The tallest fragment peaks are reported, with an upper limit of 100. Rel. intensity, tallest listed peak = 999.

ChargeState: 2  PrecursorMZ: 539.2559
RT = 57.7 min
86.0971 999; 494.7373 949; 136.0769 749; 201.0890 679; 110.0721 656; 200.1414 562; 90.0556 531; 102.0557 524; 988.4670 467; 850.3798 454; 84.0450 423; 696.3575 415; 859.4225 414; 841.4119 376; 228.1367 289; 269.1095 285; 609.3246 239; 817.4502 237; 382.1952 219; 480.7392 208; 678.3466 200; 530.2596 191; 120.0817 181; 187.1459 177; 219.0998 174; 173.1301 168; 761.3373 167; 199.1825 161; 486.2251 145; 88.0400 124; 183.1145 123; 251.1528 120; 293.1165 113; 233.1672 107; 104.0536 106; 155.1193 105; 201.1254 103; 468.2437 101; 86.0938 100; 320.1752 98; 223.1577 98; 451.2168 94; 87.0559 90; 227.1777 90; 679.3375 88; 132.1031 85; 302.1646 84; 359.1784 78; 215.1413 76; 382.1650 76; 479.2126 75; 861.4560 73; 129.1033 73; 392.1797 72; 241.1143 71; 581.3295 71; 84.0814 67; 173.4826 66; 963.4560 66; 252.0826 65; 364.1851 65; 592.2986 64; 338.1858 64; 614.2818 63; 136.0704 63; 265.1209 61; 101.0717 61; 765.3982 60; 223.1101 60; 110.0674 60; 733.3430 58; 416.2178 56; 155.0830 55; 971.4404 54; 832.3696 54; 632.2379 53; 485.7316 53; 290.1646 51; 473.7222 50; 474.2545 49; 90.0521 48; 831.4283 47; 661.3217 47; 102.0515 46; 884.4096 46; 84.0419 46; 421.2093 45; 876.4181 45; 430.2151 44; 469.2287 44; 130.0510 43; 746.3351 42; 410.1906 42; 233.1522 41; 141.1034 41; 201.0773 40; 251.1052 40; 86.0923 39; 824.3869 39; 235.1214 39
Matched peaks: [(84.0450, "imm. E-H2O"), (86.0971, "imm. L/I"), (87.0559, "a1"), (90.0556, "y1"), (102.0557, "imm. E"), (104.0536, "imm. M"), (110.0721, "imm. H"), (136.0769, "imm. Y"), (173.1301, "internal-IS-CO"), (183.1145, "internal-IS-H2O"), (200.1414, "a2"), (201.0890, "y2-H2O"), (201.1254, "internal-IS"), (219.0998, "y2"), (223.1101, "internal-SY-CO"), (223.1577, "internal-HI-CO"), (228.1367, "b2"), (241.1143, "internal-MH-CO"), (251.1052, "internal-SY"), (251.1528, "internal-HI"), (265.1209, "internal-YE-CO"), (269.1095, "internal-MH"), (293.1165, "internal-YE"), (320.1752, "internal-HIS-H2O"), (338.1858, "internal-HIS"), (359.1784, "b3"), (382.1650, "y3"), (382.1952, "internal-LMH"), (421.2093, "b7-H2O^2+"), (430.2151, "b7^2+"), (469.2287, "internal-MHIS"), (479.2126, "b4-NH3"), (485.7316, "b8-H2O^2+"), (486.2251, "b8-NH3^2+"), (494.7373, "b8^2+"), (530.2596, "prec-H2O^2+"), (581.3295, "a5"), (592.2986, "b5-NH3"), (609.3246, "b5"), (678.3466, "b6-H2O"), (696.3575, "b6"), (831.4283, "a7"), (832.3696, "y7-H2O"), (841.4119, "b7-H2O"), (850.3798, "y7"), (859.4225, "b7"), (971.4404, "b8-NH3"), (988.4670, "b8")]
Suggested sequence: NLMHISYEA [99%]
Modified residues: none
Elemental formula: C47H72N12O15S
Precursor mass error: +1.1 ppm
Intensity explained: 75%
Protein match: Argininosuccinate synthase (ASS1, P00966)
Residues: 184-192

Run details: The sample is from Homo sapiens. The workflow contained no protease digestion step. Data were collected with HCD fragmentation on Orbitrap Fusion.